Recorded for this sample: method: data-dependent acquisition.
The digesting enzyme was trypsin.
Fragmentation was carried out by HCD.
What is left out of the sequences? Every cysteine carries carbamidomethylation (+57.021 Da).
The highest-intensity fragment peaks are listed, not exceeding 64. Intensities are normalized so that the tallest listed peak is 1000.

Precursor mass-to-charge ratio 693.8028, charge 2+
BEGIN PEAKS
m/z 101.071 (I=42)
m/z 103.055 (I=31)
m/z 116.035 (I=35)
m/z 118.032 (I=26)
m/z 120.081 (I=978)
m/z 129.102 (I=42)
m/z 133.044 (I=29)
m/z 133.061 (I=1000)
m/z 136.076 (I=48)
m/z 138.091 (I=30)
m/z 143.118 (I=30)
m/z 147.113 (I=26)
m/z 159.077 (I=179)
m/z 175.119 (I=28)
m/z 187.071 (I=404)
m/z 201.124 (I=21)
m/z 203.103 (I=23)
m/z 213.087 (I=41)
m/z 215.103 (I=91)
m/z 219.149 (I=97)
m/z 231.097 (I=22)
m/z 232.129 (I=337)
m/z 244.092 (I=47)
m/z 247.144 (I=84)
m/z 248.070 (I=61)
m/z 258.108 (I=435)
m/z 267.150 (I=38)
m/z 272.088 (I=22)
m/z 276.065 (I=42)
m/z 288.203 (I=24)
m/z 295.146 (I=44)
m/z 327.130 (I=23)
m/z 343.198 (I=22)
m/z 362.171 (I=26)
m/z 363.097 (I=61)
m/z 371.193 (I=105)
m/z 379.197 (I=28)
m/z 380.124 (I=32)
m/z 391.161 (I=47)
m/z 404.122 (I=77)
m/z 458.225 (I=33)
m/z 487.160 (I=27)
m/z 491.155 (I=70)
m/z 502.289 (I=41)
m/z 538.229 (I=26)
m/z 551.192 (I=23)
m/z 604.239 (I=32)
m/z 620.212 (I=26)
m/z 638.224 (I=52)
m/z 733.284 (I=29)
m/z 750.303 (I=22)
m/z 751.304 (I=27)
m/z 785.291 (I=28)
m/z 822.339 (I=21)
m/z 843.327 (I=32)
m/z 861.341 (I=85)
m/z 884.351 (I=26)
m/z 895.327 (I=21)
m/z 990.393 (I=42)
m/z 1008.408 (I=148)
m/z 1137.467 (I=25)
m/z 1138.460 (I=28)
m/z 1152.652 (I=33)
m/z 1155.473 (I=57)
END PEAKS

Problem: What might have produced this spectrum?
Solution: DAALSCDQFFVN (confidence 99%)

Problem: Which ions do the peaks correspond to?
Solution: 133.061 (y1 +N); 232.129 (y2 +V); 379.197 (y3 +F); 187.071 (b2 +DA); 258.108 (b3 +A); 371.193 (b4 +L); 458.225 (b5 +S); 733.284 (b7 +CD); 861.341 (b8 +Q); 1008.408 (b9 +F); 1155.473 (b10 +F); 116.035 (y1-NH3); 215.103 (y2-NH3); 362.171 (y3-NH3); 843.327 (b8-H2O); 990.393 (b9-H2O); 1137.467 (b10-H2O); 1138.460 (b10-NH3); 159.077 (a2); 343.198 (a4); 201.124 (int LS); 219.149 (int FV-CO); 244.092 (int DQ); 247.144 (int FV); 248.070 (int SC); 267.150 (int FF-CO); 276.065 (int CD); 295.146 (int FF); 363.097 (int SCD); 391.161 (int DQF); 404.122 (int CDQ); 491.155 (int SCDQ); 538.229 (int DQFF); 551.192 (int CDQF); 101.071 (Q immonium); 120.081 (F immonium); 133.044 (C(cam) immonium)

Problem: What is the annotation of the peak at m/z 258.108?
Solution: m/z 258.108 is b3: the first 3 residues (DAA), charge 1+.

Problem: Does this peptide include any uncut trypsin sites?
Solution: Count: 0.